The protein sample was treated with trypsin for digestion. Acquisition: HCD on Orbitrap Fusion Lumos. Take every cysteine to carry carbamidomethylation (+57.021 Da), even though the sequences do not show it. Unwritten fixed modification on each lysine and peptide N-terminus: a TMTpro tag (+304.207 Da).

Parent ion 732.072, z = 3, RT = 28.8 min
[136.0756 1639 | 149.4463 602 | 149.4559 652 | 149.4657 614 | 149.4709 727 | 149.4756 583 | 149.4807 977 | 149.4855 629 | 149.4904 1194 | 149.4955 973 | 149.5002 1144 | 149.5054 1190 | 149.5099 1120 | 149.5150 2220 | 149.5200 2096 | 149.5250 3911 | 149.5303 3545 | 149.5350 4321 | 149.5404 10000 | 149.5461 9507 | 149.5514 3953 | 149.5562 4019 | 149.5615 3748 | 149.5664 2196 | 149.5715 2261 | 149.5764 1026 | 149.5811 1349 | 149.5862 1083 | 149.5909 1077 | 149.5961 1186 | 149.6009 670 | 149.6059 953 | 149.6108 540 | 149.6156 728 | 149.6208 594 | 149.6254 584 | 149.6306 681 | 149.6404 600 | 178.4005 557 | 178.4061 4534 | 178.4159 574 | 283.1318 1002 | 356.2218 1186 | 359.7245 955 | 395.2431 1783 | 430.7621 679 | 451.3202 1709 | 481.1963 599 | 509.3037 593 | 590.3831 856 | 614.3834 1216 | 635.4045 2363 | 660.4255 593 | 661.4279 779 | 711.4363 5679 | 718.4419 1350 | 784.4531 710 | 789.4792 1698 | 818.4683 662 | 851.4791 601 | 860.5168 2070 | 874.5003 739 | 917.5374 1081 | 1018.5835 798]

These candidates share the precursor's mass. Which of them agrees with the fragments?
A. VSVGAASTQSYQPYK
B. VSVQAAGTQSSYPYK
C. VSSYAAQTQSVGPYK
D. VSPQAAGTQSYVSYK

Answer B: VSVQAAGTQSSYPYK. A count of matched b and y ions gives 7 for A, 11 for B, 4 for C and 2 for D.

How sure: almost certain, 99%
What each peak is: 136.08 is imm. Y | 356.22 is y3++ | 451.32 is y1 | 590.38 is b3 | 614.38 is y2 | 711.44 is y3 | 718.44 is b4 | 789.48 is b5 | 860.52 is b6 | 874.50 is y4 | 917.54 is b7 | 1018.58 is b8